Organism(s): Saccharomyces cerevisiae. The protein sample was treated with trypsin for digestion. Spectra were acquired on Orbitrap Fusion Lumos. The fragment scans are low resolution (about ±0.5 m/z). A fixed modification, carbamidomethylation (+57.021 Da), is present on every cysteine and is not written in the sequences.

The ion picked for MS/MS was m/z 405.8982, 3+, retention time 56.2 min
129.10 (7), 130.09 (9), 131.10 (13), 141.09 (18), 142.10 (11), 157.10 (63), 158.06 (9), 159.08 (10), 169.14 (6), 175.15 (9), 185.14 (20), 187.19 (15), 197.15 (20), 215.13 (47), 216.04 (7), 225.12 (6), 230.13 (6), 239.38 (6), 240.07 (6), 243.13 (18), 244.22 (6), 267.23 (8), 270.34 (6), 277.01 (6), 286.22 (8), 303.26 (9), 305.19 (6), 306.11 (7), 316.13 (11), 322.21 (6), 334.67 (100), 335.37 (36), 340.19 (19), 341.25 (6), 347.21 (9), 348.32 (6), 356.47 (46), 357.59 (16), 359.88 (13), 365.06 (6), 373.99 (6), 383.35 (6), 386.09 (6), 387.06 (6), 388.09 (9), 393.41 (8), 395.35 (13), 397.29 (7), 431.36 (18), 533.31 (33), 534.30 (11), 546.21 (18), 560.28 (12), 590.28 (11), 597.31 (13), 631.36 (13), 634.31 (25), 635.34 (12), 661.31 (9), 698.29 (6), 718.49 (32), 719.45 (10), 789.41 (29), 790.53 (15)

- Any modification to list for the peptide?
  The answer is no.

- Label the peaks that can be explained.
  303.26,y2 +RK
431.36,y3 +Q
560.28,y4 +E
631.36,y5 +A
316.13,y5++
718.49,y6 +S
359.88,y6++
789.41,y7 +A
395.35,y7++
185.14,b2 +AL
393.41,b8++
129.10,y1-H2O
130.09,y1-NH3
157.10,a2
719.45,y6 13C
790.53,y7 13C

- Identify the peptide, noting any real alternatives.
  ALELASAEQRK (confidence 0.99)

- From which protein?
  Farnesyl pyrophosphate synthase (ERG20, P08524), residues 271 to 281.

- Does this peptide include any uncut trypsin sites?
  Uncut after R10; total 1.